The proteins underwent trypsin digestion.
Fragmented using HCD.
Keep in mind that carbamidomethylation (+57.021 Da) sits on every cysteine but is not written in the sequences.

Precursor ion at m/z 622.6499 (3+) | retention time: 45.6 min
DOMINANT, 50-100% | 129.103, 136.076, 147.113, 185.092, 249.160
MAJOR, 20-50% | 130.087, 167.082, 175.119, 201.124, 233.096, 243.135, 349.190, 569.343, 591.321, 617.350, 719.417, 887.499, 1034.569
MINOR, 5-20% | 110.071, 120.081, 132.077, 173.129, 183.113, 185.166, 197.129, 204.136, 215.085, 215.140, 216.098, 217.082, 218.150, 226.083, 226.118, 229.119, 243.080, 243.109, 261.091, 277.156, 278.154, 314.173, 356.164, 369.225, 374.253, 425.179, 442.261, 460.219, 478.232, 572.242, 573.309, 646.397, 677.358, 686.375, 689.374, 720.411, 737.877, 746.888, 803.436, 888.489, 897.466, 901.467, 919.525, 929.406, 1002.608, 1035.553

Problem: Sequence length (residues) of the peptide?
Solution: 16 residues.

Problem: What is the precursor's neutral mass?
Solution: It comes to 1864.928 Da, via (m/z − 1.00728) × 3.

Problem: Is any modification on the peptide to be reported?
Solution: None.

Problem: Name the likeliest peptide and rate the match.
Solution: EMLDTNKDSLKLEAMK 99%

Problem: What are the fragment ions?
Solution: y1 (147.113); y2 (278.154); y3 (349.190); y4 (478.232); y5 (591.321); y6 (719.417); y8 (919.525); y9 (1034.569); y12²⁺ (689.374); y13²⁺ (746.888); y14²⁺ (803.436); b2 (261.091); y1-H2O (129.103); y1-NH3 (130.087); y4-H2O (460.219); y5-H2O (573.309); y13-H2O²⁺ (737.877); b2-H2O (243.080); b3-H2O (356.164); b5-H2O (572.242); b8-H2O (929.406); a2 (233.096); int. LEA (314.173)

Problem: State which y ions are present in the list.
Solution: y1, y2, y3, y4, y5, y6, y8, y9, y12, y13 and y14.